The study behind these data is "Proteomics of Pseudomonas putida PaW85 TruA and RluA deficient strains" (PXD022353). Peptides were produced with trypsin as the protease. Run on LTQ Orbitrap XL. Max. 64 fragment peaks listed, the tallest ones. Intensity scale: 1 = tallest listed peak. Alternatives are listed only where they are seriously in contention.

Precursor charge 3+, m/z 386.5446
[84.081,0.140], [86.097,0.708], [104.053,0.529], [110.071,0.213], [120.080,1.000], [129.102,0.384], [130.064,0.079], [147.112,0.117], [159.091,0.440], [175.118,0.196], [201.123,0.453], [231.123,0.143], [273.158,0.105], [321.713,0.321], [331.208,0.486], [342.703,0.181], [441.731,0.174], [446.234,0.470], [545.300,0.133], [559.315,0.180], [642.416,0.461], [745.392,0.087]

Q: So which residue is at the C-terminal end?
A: R = arginine.

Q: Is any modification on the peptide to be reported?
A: No modifications to list.

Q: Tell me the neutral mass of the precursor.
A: Computed: 1156.612 Da. Method: (m/z − 1.00728) × 3.

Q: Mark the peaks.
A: 175.118 y1+ +R | 331.208 y3+ +GV | 446.234 y4+ +D | 559.315 y5+ +L | 745.392 y6+ +W | 441.731 y7++ +H | 84.081 immonium K-NH3 | 86.097 immonium L/I | 110.071 immonium H | 120.080 immonium F | 159.091 immonium W

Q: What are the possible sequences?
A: FKHWLDGVR
Confidence: secure
Runners-up: none

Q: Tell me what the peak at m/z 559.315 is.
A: m/z 559.315 is assigned as y5+, that is, the last 5 residues (LDGVR), charge 1+.

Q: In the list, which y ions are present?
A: y1, y3, y4, y5, y6 and y7.

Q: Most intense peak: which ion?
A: Ion: immonium F. m/z: 120.080. Corresponds to the immonium ion of phenylalanine.